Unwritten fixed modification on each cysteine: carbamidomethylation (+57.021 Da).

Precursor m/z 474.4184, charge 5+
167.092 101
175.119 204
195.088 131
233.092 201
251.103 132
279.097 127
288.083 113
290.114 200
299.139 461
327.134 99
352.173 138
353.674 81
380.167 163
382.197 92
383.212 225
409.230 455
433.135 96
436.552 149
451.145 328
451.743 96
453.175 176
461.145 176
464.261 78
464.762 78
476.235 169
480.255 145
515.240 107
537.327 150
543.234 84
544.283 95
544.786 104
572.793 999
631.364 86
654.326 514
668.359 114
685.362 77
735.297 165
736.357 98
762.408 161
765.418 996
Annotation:
572.793: y10++
765.418: y6
654.326: y11++
299.139: YY-CO internal
409.230: y3
451.145: b4
383.212: y6++
175.119: y1
735.297: b7
380.167: GQGH internal
537.327: y4
436.552: y11+++
480.255: y8++
251.103: a2
195.088: GH internal
279.097: b2
668.359: y5
288.083: DGD internal
544.786: y9++ iso1
167.092: GH-CO internal
327.134: YY internal
433.135: b4-H2O
451.743: y7++
544.283: y9++
382.197: y10+++
Top candidate: YDGDIGNYYYGQGHPMKPHR
Confidence in the match: 0.99
Formula: C106H146N30O31S; Theoretical neutral mass: 2367.0491 Da; Mass error: +2.7 ppm; Matched intensity: 77%; Bond coverage: 13 of 19; Protein: Histone deacetylase 2 (HDAC2, Q92769); Residues: 16-35; Precursor neutral mass: 2367.056 Da; Order not shown by the fragments: Y1-D2, G3-D4, I5-N7, P18-H19

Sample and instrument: Source organism: Homo sapiens. The sample: material: peripheral blood mononuclear cell nuclear extract; treatment: none (nuclear proteome); extract: nuclear extract, FASP digest; method: label-free, SAX fractionation; fraction: SAX pH 6. Note that fragmentation was by HCD.